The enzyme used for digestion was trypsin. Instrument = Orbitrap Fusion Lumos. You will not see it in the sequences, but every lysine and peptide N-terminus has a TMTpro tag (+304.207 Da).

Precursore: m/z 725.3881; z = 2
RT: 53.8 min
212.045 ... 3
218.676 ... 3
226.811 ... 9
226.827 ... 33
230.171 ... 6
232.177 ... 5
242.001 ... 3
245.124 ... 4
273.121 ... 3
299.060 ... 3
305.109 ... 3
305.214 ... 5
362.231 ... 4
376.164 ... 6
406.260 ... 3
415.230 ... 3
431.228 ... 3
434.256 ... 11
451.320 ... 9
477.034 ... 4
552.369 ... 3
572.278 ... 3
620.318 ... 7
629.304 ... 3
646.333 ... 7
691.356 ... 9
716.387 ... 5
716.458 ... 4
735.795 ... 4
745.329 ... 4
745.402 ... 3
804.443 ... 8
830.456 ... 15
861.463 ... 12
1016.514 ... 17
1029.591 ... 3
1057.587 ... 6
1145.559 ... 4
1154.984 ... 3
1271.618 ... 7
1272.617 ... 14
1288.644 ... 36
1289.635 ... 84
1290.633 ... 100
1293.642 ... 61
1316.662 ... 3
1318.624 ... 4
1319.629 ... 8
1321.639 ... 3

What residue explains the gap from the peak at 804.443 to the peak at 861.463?
The separation is 57.020, consistent with glycine (G) at residue mass 57.021.

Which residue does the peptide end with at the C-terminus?
Residue: arginine (R).

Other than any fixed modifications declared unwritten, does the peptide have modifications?
No, nothing to report.

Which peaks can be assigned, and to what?
646.333 y6, 830.456 y8, 1016.514 y10, 434.256 b1, 620.318 b3, 691.356 b4, 804.443 b5, 861.463 b6, 1057.587 b8, 245.124 y2-NH3, 376.164 y3-NH3, 572.278 y5-NH3, 629.304 y6-NH3, 406.260 a1, 1029.591 a8, 716.387 precursor-H2O²⁺, 305.214 cleaved tag

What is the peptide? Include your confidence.
EGEALGPVMSR
Confidence: 0.99

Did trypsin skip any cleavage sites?
It has none.